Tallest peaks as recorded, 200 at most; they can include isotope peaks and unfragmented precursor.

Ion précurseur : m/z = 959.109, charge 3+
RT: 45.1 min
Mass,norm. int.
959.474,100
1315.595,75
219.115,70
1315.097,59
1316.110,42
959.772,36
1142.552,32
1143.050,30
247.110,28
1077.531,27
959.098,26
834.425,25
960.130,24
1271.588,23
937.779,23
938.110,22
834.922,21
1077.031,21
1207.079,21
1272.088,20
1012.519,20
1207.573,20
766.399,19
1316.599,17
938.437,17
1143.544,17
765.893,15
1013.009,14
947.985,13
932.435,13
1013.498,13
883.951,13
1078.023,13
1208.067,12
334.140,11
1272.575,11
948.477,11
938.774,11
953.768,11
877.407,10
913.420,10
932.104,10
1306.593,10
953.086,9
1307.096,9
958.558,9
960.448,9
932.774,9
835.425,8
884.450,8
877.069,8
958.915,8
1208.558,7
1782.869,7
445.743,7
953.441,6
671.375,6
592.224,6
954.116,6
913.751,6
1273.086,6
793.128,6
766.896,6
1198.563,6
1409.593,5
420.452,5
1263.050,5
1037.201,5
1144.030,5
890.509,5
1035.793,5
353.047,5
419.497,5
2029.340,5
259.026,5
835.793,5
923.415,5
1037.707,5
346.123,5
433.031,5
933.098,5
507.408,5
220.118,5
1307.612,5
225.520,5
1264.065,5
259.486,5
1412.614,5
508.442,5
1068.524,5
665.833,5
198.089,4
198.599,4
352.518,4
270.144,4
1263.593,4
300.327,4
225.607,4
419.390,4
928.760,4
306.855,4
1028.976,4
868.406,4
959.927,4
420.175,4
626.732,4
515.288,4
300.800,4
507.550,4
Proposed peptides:
1) M[+15.9949]VSEEMEEQVHSIRGSSSANPVNSVR (0.90)
Modified residues: oxidation on M1 | Monoisotopic mass: 2874.3236 Da | Protein match: Kinesin-like protein KIF2C (KIF2C, Q99661) | Location: 164-189 | Measured neutral mass: 2874.305 Da | Residues whose order the peaks leave open: M1-V2, S12-I13, R14-S16, S17-N20, P21-R26
Ions assigned:
mz,ion
219.115,a2
220.118,a2 13C
247.110,b2
270.144,b3-CH4SO
334.140,b3
346.123,int. SEE
592.224,b5
665.833,y13 2+
671.375,y6
765.893,y15 2+
766.399,y15 2+ 13C
766.896,y15 2+ 13C2
834.425,y16 2+
834.922,y16 2+ 13C
835.425,y16 2+ 13C2
877.069,y24 3+
877.407,y24 3+ 13C
883.951,y17 2+
884.450,y17 2+ 13C
923.415,b16 2+
937.779,p-CH4SO 3+
938.110,p-CH4SO 3+ 13C
938.437,p-CH4SO 3+ 13C2
938.774,p-CH4SO 3+ 13C3
947.985,y18 2+
953.086,p-H2O 3+
953.441,p-NH3 3+
953.768,p-NH3 3+ 13C
1012.519,y19 2+
1013.498,y10-NH3
1068.524,y20-NH3 2+
1077.031,y20 2+
1077.531,y20 2+ 13C
1142.552,y21 2+
1143.050,y21 2+ 13C
1143.544,y21 2+ 13C2
1198.563,y22-NH3 2+
1207.079,y22 2+
1207.573,y22 2+ 13C
1208.067,y22 2+ 13C2
1271.588,y23 2+
1272.088,y23 2+ 13C
1306.593,y24-NH3 2+
1307.096,y24-NH3 2+ 13C
1315.097,y24 2+
1315.595,y24 2+ 13C

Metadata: Species sampled: Homo sapiens. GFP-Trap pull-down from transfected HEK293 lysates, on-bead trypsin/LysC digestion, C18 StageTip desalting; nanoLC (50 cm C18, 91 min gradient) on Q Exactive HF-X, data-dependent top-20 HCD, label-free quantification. Sample conditions: strain: HEK293; material: cell lysate; extract: GFP-Trap affinity pull-down. The proteins were cleaved with trypsin. For these measurements the instrument was Q Exactive HF-X and fragmentation was done by HCD.